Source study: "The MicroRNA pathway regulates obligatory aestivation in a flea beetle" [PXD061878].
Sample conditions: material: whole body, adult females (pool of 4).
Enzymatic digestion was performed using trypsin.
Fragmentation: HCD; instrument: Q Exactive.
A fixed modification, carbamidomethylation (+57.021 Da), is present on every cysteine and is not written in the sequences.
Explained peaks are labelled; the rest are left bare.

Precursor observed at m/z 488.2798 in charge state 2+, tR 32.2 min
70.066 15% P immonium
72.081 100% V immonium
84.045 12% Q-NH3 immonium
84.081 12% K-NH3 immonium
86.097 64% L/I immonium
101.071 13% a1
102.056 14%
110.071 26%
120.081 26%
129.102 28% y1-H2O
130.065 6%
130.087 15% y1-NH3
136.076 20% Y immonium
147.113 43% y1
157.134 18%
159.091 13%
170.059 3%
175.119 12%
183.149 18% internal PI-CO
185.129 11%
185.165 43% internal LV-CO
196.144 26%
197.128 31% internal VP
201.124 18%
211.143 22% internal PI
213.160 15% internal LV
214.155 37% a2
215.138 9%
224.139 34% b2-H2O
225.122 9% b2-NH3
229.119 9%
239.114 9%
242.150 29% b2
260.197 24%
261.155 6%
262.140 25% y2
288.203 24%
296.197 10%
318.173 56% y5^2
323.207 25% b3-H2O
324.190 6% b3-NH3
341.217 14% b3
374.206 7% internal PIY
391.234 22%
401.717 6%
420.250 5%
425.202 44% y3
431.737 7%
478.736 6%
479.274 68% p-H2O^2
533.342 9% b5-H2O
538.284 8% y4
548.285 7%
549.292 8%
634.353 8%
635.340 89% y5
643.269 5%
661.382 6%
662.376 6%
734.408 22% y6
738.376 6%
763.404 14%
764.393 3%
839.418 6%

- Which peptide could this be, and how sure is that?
  QLVPIYDK
Reliability: 0.99

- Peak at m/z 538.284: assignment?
  Peak m/z 538.284 -> y4: the last 4 residues (IYDK), charge 1+.

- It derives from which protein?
  Protein disulfide-isomerase (PSYICH_LOCUS9341, A0A9P0GF67), residues 403 to 410; it is shared, with other genes numbering 1.

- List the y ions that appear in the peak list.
  y1, y2, y3, y4, y5 and y6.

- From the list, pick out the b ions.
  b2 and b3.